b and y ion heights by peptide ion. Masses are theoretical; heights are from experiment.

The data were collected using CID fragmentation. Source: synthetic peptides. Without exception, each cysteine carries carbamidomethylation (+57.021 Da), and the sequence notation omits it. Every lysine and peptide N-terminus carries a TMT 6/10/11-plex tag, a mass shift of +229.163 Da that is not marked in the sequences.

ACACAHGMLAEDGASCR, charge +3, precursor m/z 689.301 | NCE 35
275.624 1 y(5)(2+)
301.207 6 b(1)
335.150 2 y(2)
397.659 1 y(7)(2+)
422.182 6 y(3)
433.177 2 y(8)(2+)
450.705 52 b(6)(2+)
461.238 4 b(2)
479.215 100 b(7)(2+)
489.719 2 y(9)(2+)
493.219 4 y(4)
532.275 8 b(3)
544.735 98 b(8)(2+)
550.240 57 y(5)
555.239 2 y(10)(2+)
583.750 2 y(11)(2+)
601.278 100 b(9)(2+)
636.796 37 b(10)(2+)
652.280 18 y(12)(2+)
665.267 32 y(6)
692.306 5 b(4)
701.317 22 b(11)(2+)
758.831 69 b(12)(2+)
763.343 45 b(5)
767.813 2 y(14)(2+)
787.342 12 b(13)(2+)
794.310 37 y(7)
803.332 4 y(15)(2+)
822.860 11 b(14)(2+)
865.347 64 y(8)
866.376 30 b(15)(2+)
883.347 10 y(16)(2+)
900.402 12 b(6)
946.391 9 b(16)(2+)
957.423 3 b(7)
978.431 39 y(9)
1088.464 1 b(8)
1109.471 13 y(10)
1166.493 38 y(11)
1303.552 2 y(12)

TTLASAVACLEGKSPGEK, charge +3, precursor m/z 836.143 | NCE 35
331.218 9 b(1)
376.276 30 y(1)
432.266 16 b(2)
505.318 5 y(2)
545.350 27 b(3)
562.340 9 y(3)
580.856 64 y(7)(2+)
616.387 31 b(4)
645.377 16 y(8)(2+)
659.393 100 y(4)
701.919 12 y(9)(2+)
703.419 23 b(5)
746.425 68 y(5)
774.456 41 b(6)
781.934 28 y(10)(2+)
817.453 27 y(11)(2+)
866.987 24 y(12)(2+)
873.524 36 b(7)
881.003 85 b(13)(2+)
902.506 28 y(13)(2+)
924.519 84 b(14)(2+)
944.561 27 b(8)
946.022 36 y(14)(2+)
973.045 7 b(15)(2+)
981.540 58 y(15)(2+)
1001.556 7 b(16)(2+)
1038.082 24 y(16)(2+)
1066.077 45 b(17)(2+)
1088.606 43 y(17)(2+)
1103.682 5 y(6)
1104.592 16 b(9)
1160.704 27 y(7)
1217.676 9 b(10)
1289.747 12 y(8)
1346.719 26 b(11)
1402.831 5 y(9)
1403.740 5 b(12)
1562.861 5 y(10)
1633.898 5 y(11)
1732.967 3 y(12)
1760.998 3 b(13)
1848.030 1 b(14)

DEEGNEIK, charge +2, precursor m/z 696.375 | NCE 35
345.197 36 b(1)
376.276 62 y(1)
474.240 38 b(2)
489.360 76 y(2)
524.280 2 y(7)(2+)
603.282 53 b(3)
618.402 20 y(3)
660.304 14 b(4)
732.445 11 y(4)
774.347 24 b(5)
789.467 76 y(5)
903.389 100 b(6)
918.509 46 y(6)
1016.473 59 b(7)
1047.552 42 y(7)

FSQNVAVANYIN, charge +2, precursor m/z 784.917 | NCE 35
246.145 7 y(2)
377.239 3 b(1)
409.208 10 y(3)
523.251 13 y(4)
592.329 3 b(3)
594.288 47 y(5)
693.357 23 y(6)
706.372 7 b(4)
764.394 27 y(7)
805.441 33 b(5)
876.478 33 b(6)
975.546 100 b(7)
1046.583 37 b(8)
1160.626 20 b(9)
1192.596 3 y(11)
1323.689 23 b(10)

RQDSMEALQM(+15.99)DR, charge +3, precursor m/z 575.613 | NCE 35
175.119 25 y(1)
565.240 25 y(4)
580.800 50 b(8)(2+)
678.324 25 y(5)
749.361 50 y(6)
775.861 100 b(11)(2+)
1096.476 75 y(9)

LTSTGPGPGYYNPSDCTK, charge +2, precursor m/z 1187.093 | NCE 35
343.254 3 b(1)
376.276 5 y(1)
444.302 8 b(2)
477.323 4 y(2)
531.334 11 b(3)
632.382 18 b(4)
637.354 57 y(3)
688.821 4 y(9)(2+)
689.403 26 b(5)
752.381 9 y(4)
765.858 3 y(11)(2+)
786.456 2 b(6)
839.413 6 y(5)
842.896 13 y(13)(2+)
843.477 28 b(7)
871.406 6 y(14)(2+)
921.930 2 y(15)(2+)
936.466 100 y(6)
940.530 2 b(8)
997.552 9 b(9)
1015.970 3 y(17)(2+)
1050.509 45 y(7)
1160.615 26 b(10)
1213.572 28 y(8)
1323.678 29 b(11)
1376.635 12 y(9)
1433.657 7 y(10)
1437.721 61 b(12)
1530.710 36 y(11)
1534.774 2 b(13)
1587.731 12 y(12)
1621.806 5 b(14)
1684.784 39 y(13)
1736.833 44 b(15)
1741.805 29 y(14)
1842.853 9 y(15)
1896.864 2 b(16)
1929.885 8 y(16)
1997.911 4 b(17)

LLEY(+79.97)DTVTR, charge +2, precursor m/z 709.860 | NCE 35
276.167 10 y(2)
343.254 24 b(1)
375.235 6 y(3)
456.338 18 b(2)
476.283 89 y(4)
538.737 1 y(8)(2+)
585.381 21 b(3)
591.310 2 y(5)
828.411 4 b(4)
834.339 18 y(6)
943.438 100 b(5)
963.382 12 y(7)
1044.485 8 b(6)
1076.466 40 y(8)
1143.554 13 b(7)
1244.601 7 b(8)

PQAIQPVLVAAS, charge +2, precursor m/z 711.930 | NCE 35
248.124 7 y(3)
347.193 13 y(4)
460.277 7 y(5)
526.319 7 b(3)
639.403 67 b(4)
656.398 47 y(7)
767.461 100 b(5)
784.456 40 y(8)
963.582 40 b(7)
1076.667 60 b(8)
1175.735 67 b(9)
1246.772 13 b(10)